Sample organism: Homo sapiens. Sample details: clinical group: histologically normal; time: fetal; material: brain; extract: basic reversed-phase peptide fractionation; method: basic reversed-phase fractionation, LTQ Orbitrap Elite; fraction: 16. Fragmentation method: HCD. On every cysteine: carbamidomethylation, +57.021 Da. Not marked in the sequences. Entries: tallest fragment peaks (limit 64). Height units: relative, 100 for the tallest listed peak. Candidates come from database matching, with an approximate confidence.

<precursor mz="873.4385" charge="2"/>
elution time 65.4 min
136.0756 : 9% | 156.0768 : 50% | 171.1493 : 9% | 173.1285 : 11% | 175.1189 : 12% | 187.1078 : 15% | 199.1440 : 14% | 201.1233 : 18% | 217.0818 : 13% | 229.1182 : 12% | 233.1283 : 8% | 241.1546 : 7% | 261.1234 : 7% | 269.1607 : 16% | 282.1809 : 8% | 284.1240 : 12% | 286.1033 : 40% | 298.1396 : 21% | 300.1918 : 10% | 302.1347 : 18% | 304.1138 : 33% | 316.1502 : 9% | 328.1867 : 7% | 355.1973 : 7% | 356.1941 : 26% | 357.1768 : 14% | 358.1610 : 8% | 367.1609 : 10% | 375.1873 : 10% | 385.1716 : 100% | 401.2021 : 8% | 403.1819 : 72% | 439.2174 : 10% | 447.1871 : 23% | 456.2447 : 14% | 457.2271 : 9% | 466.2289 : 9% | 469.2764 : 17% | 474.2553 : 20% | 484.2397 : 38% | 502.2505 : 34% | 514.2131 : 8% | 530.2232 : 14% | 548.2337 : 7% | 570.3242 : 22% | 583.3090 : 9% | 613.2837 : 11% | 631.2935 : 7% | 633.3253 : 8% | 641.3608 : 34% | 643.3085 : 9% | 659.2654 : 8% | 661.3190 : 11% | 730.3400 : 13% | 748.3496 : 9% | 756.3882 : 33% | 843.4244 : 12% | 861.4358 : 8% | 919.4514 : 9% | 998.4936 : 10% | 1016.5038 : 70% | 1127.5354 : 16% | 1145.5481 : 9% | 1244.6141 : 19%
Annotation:
156.0768,y1 +H
269.1607,y2 +I
356.1941,y3 +S
469.2764,y4 +L
570.3242,y5 +T
641.3608,y6 +A
756.3882,y7 +N[+0.9840]
919.4514,y8 +Y
1016.5038,y9 +P
1145.5481,y10 +E
1244.6141,y11 +V
187.1078,b2 +VS
302.1347,b3 +D
403.1819,b4 +T
502.2505,b5 +V
998.4936,y9-H2O
1127.5354,y10-H2O
284.1240,b3-H2O
385.1716,b4-H2O
484.2397,b5-H2O
583.3090,b6-H2O
375.1873,a4
474.2553,a5
171.1493,internal VV-CO
173.1285,internal TV-CO
199.1440,internal VV
201.1233,internal TV
217.0818,internal DT
229.1182,internal VE
233.1283,internal PY-CO
261.1234,internal PY
282.1809,internal TVV-H2O
286.1033,internal SDT-H2O
298.1396,internal DTV-H2O
300.1918,internal TVV
304.1138,internal SDT
316.1502,internal DTV
328.1867,internal VVE
401.2021,internal N[+0.9840]ATL
447.1871,internal PYN[+0.9840]A
548.2337,internal PYN[+0.9840]AT
661.3190,internal PYN[+0.9840]ATL
136.0756,imm. Y
Hits: {"VSDTVVEPYN[+0.9840]ATLSIH": "99%"}
Modified residues: deamidation on N10
Calculated mass: 1744.8519 Da
Cleavages seen: 14 of 15
From protein: Tubulin beta-3 chain (TUBB3, Q13509)
Observed mass: 1744.862 Da
Order not shown by the fragments: V1-S2